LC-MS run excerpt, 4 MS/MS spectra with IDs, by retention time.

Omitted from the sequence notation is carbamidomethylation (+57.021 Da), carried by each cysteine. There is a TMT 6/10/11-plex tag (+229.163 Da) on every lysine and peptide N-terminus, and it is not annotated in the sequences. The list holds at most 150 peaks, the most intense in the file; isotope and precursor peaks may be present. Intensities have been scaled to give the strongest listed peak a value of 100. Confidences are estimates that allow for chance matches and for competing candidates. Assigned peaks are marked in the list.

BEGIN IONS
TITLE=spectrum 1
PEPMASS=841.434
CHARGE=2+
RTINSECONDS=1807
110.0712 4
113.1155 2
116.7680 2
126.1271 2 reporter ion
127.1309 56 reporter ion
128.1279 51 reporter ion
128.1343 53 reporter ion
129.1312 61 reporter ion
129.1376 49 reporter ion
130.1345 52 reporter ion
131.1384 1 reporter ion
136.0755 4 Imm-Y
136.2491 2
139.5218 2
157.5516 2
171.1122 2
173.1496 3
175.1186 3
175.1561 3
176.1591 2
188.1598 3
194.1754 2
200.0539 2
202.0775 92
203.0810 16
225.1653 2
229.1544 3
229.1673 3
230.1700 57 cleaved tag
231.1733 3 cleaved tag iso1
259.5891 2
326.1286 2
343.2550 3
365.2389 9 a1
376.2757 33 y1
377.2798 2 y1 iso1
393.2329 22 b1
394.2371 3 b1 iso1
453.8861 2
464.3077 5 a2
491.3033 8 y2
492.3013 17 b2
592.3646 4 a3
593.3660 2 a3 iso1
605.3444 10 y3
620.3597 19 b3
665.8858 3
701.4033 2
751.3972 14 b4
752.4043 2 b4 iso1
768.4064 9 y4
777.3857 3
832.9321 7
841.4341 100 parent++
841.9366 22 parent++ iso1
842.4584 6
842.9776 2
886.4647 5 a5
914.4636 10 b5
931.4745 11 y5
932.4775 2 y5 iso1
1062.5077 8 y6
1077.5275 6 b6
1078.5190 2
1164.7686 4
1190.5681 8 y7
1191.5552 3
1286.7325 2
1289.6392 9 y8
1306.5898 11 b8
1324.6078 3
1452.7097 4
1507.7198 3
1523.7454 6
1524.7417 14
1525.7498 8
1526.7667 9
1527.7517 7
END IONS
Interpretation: YVQMYYNDK (99%)
Formula: C72[13C]8H118N14[15N]2O21S | Monoisotopic mass: 1680.8587 Da | Matched intensity: 75% | Backbone bonds with an ion: 8 of 8 | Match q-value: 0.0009 | Measured neutral mass: 1680.853 Da | Specificity: one end was not made by the enzyme

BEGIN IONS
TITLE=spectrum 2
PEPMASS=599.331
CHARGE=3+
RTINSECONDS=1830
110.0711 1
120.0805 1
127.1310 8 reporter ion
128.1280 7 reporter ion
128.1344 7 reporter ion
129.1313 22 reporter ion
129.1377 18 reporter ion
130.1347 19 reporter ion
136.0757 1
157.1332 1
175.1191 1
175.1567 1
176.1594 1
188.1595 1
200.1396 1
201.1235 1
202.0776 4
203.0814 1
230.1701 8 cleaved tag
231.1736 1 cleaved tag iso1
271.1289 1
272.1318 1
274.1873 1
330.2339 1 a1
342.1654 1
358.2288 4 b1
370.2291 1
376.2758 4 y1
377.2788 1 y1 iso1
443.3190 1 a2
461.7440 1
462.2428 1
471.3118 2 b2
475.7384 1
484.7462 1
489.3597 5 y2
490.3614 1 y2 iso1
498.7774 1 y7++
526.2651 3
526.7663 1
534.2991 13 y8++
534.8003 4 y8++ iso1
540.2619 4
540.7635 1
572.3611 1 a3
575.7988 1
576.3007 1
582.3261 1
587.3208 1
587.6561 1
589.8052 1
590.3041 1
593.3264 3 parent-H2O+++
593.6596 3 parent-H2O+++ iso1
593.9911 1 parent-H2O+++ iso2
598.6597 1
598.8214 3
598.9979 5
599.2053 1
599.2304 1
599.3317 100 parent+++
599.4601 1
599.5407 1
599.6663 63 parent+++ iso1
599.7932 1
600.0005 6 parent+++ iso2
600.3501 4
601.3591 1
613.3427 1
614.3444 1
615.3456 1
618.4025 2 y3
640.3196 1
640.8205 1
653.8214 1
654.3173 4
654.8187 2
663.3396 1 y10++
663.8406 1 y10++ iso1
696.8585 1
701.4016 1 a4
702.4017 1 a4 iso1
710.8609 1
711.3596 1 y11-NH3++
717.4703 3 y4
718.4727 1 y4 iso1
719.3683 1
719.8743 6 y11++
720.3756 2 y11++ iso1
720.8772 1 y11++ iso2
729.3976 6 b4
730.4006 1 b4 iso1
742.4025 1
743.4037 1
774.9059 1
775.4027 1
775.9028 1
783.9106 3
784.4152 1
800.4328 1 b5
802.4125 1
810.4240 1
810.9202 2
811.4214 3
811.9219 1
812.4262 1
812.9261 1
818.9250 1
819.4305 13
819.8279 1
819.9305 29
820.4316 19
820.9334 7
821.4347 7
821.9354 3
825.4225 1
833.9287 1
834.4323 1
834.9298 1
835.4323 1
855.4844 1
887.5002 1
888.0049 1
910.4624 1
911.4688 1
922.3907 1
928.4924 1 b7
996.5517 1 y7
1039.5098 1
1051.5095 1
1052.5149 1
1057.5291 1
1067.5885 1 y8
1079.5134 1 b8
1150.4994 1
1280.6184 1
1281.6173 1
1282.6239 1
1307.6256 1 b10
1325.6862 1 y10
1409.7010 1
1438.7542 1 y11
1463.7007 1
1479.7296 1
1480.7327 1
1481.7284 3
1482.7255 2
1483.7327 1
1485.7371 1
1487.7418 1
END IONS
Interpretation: QLEEAGAEVELK and a sodium ion in place of a proton (+21.982 Da), position not fixed by the fragments (90%)
Measured neutral mass: 1794.971 Da

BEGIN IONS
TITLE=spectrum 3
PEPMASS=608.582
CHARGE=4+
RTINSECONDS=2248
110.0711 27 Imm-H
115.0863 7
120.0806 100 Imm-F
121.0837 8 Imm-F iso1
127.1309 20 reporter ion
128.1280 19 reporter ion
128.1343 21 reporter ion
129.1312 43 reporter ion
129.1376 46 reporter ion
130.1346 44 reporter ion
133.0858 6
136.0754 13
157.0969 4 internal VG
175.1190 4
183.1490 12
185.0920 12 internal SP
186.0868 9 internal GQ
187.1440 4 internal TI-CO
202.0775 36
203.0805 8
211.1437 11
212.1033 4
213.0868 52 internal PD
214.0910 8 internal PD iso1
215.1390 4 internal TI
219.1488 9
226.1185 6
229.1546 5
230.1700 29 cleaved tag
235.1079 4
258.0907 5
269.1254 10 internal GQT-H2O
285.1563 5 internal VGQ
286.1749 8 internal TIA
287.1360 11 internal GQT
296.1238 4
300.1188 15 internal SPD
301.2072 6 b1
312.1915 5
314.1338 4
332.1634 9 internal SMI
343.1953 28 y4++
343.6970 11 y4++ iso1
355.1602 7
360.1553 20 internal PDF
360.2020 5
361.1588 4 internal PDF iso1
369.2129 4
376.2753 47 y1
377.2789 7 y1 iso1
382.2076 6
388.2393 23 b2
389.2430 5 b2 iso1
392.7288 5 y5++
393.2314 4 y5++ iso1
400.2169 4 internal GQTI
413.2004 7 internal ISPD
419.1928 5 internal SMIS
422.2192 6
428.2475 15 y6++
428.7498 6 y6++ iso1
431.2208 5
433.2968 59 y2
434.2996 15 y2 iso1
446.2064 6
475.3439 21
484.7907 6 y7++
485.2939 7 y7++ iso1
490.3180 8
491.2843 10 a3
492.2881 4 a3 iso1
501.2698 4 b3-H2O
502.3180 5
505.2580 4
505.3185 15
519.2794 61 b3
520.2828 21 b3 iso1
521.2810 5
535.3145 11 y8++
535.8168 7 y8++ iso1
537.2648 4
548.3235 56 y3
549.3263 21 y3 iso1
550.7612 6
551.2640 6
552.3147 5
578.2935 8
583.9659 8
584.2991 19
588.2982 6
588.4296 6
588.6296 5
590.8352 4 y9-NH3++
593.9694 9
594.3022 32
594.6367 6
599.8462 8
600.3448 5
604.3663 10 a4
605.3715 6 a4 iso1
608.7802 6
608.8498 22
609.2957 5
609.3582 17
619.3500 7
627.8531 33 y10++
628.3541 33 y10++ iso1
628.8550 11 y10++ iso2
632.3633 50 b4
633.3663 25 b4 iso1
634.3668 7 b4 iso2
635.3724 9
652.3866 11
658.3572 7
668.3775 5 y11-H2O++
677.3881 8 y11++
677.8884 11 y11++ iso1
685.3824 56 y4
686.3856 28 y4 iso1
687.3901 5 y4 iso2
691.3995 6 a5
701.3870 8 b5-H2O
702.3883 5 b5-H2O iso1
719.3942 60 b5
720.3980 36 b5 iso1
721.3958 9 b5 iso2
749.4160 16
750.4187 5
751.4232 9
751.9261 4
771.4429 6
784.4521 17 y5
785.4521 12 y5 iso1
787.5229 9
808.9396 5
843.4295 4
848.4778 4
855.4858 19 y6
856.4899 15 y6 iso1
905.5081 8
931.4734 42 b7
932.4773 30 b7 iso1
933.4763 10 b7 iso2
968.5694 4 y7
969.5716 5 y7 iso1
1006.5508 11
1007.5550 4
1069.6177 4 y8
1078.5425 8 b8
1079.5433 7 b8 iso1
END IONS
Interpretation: ASMISPDFVGQTIAVHN[Deamidated]GK (99%)
Formula: C102[13C]8H177N25[15N]2O32S | Monoisotopic mass: 2430.2983 Da | Matched intensity: 74% | Backbone bonds with an ion: 16 of 18 | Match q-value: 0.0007 | Measured neutral mass: 2430.299 Da

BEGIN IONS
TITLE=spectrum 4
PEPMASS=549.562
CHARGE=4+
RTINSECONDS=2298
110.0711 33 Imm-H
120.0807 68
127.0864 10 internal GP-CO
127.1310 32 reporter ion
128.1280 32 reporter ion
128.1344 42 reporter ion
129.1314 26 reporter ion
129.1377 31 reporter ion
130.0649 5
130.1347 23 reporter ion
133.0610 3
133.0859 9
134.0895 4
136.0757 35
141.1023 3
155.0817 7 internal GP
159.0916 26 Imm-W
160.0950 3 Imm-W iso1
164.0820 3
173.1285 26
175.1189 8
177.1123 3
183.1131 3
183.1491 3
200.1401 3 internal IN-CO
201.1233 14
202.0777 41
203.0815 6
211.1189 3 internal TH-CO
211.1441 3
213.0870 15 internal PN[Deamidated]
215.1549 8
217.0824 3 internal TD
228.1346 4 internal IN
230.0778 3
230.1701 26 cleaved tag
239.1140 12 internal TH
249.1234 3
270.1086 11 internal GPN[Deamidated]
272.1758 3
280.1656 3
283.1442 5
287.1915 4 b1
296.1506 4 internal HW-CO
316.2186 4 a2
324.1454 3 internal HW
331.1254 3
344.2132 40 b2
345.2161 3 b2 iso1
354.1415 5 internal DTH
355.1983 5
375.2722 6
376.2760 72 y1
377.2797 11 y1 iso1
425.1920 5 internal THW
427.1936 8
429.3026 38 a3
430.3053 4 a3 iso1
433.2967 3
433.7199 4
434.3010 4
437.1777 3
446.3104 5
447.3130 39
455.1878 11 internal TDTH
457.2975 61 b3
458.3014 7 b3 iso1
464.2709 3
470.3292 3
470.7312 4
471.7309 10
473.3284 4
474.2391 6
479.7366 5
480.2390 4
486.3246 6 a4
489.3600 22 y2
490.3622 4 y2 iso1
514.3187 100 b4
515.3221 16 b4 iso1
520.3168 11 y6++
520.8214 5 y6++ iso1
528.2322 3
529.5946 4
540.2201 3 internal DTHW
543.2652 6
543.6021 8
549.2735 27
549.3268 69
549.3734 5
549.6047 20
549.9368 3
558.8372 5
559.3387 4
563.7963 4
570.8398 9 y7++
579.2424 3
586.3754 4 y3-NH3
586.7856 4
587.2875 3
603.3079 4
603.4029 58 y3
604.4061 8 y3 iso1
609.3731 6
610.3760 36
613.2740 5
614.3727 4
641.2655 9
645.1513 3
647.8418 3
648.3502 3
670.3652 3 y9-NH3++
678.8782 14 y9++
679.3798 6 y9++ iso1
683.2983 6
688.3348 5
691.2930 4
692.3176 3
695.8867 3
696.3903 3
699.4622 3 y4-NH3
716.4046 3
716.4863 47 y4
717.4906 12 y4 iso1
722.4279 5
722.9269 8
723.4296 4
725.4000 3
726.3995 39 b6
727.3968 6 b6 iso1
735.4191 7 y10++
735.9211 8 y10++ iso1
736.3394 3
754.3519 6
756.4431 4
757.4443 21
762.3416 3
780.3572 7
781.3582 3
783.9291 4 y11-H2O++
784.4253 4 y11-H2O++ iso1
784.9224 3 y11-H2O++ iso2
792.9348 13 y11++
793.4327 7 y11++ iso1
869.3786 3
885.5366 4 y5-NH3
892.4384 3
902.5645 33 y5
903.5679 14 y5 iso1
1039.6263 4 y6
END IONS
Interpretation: GGIGPN[Deamidated]LTDTHWINIK (90%)
Formula: C94[13C]8H161N23[15N]2O28 | Monoisotopic mass: 2194.2152 Da | Matched intensity: 60% | Backbone bonds with an ion: 14 of 15 | Measured neutral mass: 2194.219 Da

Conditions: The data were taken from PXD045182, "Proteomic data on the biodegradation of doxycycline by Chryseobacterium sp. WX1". Source organism: Chryseobacterium sp. P567. The sample was digested using trypsin. Run on Orbitrap Exploris 480, fragmented with HCD.